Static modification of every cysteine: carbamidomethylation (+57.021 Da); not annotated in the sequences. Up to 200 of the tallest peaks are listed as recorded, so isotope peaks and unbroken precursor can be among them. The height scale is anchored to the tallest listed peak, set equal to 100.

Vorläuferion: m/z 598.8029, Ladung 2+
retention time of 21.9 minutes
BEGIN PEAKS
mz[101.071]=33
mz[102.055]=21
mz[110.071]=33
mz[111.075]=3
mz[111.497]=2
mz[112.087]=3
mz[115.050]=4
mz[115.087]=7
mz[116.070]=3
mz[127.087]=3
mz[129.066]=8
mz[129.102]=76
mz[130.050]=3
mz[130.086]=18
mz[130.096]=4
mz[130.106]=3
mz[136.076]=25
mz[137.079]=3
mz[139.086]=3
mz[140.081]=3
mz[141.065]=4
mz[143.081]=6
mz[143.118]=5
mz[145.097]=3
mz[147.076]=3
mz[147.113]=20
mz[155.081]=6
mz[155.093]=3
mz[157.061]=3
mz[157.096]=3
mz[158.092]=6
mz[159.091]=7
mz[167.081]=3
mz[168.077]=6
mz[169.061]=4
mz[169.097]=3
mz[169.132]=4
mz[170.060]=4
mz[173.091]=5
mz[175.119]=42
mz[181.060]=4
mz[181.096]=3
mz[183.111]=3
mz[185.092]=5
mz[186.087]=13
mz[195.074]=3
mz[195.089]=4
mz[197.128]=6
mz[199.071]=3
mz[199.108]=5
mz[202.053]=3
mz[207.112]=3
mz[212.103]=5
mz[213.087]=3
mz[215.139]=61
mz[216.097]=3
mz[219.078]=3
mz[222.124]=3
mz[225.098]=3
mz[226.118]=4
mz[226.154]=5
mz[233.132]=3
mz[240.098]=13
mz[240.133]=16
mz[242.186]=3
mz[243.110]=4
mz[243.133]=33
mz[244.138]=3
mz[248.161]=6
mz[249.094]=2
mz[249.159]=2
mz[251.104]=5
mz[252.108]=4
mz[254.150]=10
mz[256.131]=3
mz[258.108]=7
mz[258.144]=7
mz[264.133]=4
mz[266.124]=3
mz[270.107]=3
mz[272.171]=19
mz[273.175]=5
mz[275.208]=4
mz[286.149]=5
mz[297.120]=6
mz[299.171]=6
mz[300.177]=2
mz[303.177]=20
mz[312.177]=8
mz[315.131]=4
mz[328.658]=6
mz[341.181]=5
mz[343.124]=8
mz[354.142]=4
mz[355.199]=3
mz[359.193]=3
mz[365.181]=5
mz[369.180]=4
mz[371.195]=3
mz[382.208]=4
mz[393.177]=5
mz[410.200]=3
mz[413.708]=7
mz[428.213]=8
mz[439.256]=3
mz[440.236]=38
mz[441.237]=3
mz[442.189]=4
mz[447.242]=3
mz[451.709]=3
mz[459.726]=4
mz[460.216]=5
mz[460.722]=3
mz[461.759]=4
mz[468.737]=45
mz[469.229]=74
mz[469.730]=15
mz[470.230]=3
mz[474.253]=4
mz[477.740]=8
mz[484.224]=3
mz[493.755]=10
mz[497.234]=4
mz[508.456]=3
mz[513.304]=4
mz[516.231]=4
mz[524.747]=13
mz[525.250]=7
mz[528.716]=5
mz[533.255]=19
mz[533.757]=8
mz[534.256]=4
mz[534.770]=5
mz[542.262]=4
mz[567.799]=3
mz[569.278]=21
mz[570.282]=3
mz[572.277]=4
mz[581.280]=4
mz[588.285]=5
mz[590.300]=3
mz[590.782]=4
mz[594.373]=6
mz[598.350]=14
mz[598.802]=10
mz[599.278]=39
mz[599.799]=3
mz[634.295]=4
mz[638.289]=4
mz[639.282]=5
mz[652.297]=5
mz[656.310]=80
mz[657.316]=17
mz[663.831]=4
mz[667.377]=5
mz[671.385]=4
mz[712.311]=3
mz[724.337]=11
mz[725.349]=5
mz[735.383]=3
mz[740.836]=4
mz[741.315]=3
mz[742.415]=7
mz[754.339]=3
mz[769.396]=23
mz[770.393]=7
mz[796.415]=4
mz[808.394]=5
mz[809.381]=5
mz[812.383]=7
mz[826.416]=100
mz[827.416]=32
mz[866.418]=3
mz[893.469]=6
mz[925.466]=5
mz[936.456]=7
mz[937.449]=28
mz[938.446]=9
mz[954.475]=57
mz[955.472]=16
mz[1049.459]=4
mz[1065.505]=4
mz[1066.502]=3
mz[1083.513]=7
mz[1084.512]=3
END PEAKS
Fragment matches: 175.119 -> y1 +R | 303.177 -> y2 +Q | 440.236 -> y3 +H | 569.278 -> y4 +E | 656.310 -> y5 +S | 328.658 -> y5^2 | 769.396 -> y6 +L | 826.416 -> y7 +G | 413.708 -> y7^2 | 954.475 -> y8 +Q | 477.740 -> y8^2 | 1083.513 -> y9 +E | 542.262 -> y9^2 | 243.133 -> b2 +LE | 371.195 -> b3 +Q | 428.213 -> b4 +G | 158.092 -> y1-NH3 | 286.149 -> y2-NH3 | 639.282 -> y5-NH3 | 809.381 -> y7-NH3 | 936.456 -> y8-H2O | 937.449 -> y8-NH3 | 468.737 -> y8-H2O^2 | 469.229 -> y8-NH3^2 | 1065.505 -> y9-H2O | 533.255 -> y9-H2O^2 | 410.200 -> b4-H2O | 215.139 -> a2 | 598.802 -> p^2 | 186.087 -> internal QG | 240.098 -> internal EQ-H2O | 240.133 -> internal GLS-H2O | 258.108 -> internal EQ | 258.144 -> internal GLS | 266.124 -> internal HQ | 297.120 -> internal EQG-H2O | 299.171 -> internal QGL | 315.131 -> internal EQG | 354.142 -> internal SEH | 101.071 -> imm. Q | 102.055 -> imm. E | 110.071 -> imm. H | 112.087 -> imm. R-NH3 | 111.075 -> imm. H+i | 244.138 -> b2+i | 300.177 -> internal QGL+i | 441.237 -> y3+i | 469.730 -> y8-NH3^2+i | 470.230 -> y8-NH3^2+2i | 533.757 -> y9-H2O^2+i | 534.256 -> y9-H2O^2+2i | 570.282 -> y4+i | 657.316 -> y5+i | 770.393 -> y6+i | 827.416 -> y7+i | 938.446 -> y8-NH3+i | 955.472 -> y8+i | 1066.502 -> y9-H2O+i | 1084.512 -> y9+i
Call: LEQGLSEHQR
Match probability: 99%
Mods: none
Precursor mass error: -2.8 ppm
Share of listed intensity explained: 59%
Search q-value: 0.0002
Protein match: E3 ubiquitin-protein ligase LRSAM1 (LRSAM1, Q6UWE0)
Protein positions: 306-315
Protein's organism: Homo sapiens
Neutral mass: 1195.591 Da

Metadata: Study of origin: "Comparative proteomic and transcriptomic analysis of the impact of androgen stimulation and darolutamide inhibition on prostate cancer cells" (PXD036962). Sample organism: Homo sapiens. Recorded for this sample: strain: VCaP; material: prostate cancer cell line. The protease here was trypsin. The mass spectrometer used was Q Exactive Plus, with HCD as the fragmentation method.